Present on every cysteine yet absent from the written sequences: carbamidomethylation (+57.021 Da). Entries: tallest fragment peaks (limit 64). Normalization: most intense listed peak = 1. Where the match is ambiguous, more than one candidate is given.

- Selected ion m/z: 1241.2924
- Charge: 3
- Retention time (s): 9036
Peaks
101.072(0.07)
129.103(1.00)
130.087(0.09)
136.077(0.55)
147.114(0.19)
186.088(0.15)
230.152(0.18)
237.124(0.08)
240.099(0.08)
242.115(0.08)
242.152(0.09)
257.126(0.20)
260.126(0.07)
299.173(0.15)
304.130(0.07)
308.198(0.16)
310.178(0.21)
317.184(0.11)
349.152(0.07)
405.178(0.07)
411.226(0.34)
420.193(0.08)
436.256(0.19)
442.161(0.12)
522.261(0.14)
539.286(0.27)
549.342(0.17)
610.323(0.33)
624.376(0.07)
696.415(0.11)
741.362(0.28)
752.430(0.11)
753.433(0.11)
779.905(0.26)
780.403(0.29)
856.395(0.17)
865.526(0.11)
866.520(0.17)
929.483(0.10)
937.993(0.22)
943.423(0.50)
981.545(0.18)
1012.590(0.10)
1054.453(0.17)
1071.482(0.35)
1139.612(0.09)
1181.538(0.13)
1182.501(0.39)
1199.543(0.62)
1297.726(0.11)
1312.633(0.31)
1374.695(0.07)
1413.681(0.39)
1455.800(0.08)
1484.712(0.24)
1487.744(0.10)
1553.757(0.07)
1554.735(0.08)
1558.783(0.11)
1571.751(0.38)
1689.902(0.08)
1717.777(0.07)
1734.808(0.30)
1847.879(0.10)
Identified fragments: 147.11 [y1 +K], 310.18 [y2 +Y], 411.23 [y3 +T], 539.29 [y4 +Q], 610.32 [y5 +A], 741.36 [y6 +M], 856.40 [y7 +D], 943.42 [y8 +S], 1071.48 [y9 +Q], 1199.54 [y10 +Q], 1312.63 [y11 +I], 1413.68 [y12 +T], 1484.71 [y13 +A], 1571.75 [y14 +S], 1734.81 [y15 +Y], 1847.88 [y16 +L], 317.18 [b3 +STK], 624.38 [b6 +PPI], 752.43 [b7 +Q], 865.53 [b8 +L], 1012.59 [b9 +F], 1297.73 [b12 +GID], 1455.80 [b14 +GT], 1689.90 [b16 +YA], 937.99 [b18^2+ +NA], 129.10 [y1-H2O], 130.09 [y1-NH3], 522.26 [y4-NH3], 1054.45 [y9-NH3], 1181.54 [y10-H2O], 1554.74 [y14-NH3], 1717.78 [y15-NH3], 299.17 [b3-H2O], 929.48 [b18-NH3^2+], 186.09 [internal-AN], 230.15 [internal-TK], 242.12 [internal-SAT-H2O], 242.15 [internal-IQ], 257.13 [internal-QQ], 260.13 [internal-SAT], 308.20 [internal-PPI], 349.15 [internal-YAN], 420.19 [internal-YANA], 436.26 [internal-PPIQ], 549.34 [internal-PPIQL], 696.42 [internal-PPIQLF], 101.07 [imm Q], 136.08 [imm Y]
Matches:
* STKPPIQLFGIDGTYANALYSATIQQSDMAQTYK, 99%
Modified residues: none
Calculated monoisotopic mass: 3720.8345 Da
Intensity explained: 81%
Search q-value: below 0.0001
Measured neutral mass: 3720.855 Da
Stretches of unproven order: S1-K3, P4-I6, G10-D12, G13-T14, Y15-A16, N17-A18

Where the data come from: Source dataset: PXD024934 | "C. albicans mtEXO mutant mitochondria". Species sampled: Candida albicans. Recorded for this sample: material: isolated mitochondria; extract: FASP trypsin digest. Cleavage enzyme: trypsin. Spectra were acquired by HCD fragmentation; the instrument was LTQ Orbitrap Elite.